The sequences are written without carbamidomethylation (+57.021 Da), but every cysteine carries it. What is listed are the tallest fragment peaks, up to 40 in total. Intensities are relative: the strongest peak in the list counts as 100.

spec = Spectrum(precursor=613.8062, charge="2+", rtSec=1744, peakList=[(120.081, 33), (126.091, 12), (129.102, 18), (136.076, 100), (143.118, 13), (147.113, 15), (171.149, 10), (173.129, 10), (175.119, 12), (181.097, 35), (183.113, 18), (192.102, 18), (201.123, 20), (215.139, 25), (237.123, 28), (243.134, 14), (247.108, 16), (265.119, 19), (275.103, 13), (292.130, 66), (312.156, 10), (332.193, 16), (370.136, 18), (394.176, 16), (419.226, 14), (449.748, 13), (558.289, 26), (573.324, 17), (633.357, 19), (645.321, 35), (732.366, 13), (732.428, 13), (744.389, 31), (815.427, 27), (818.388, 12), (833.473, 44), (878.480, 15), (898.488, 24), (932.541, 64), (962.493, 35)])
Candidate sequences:
1. YTFAVSPEANK: 0.99
Modifications: none
Chemical formula: C56H83N13O18
Calculated monoisotopic mass: 1225.5979 Da
Mass error: -0.0 ppm
Matched intensity: 43%
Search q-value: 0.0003
Stretches of unproven order: Y1-T2, P7-E8, A9-N10
Peak labels:
120.081: imm(F)
129.102: y1-H2O
136.076: imm(Y)
147.113: y1
237.123: a2
247.108: b2-H2O
265.119: b2
332.193: y3
394.176: b3-H2O
558.289: y5
645.321: y6
744.389: y7
815.427: y8
962.493: y9
Looks chimeric with: YQVTVTLSGQK (2+, m/z 612.34): b2 292.130, y4 419.226, y6 633.357, y7 732.428, y8 833.473, y9 932.541

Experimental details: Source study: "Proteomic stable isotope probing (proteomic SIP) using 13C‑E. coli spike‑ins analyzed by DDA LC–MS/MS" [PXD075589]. Conditions of this sample: organism: mouse gut microbiome with Escherichia coli spike-in; material: feces peptides spiked with E. coli peptides; treatment: 13C-labeled E. coli peptide spike-in; dose: 2 atom% 13C. Proteolysis: trypsin. Fragment spectra were generated by HCD and measured on Orbitrap Fusion.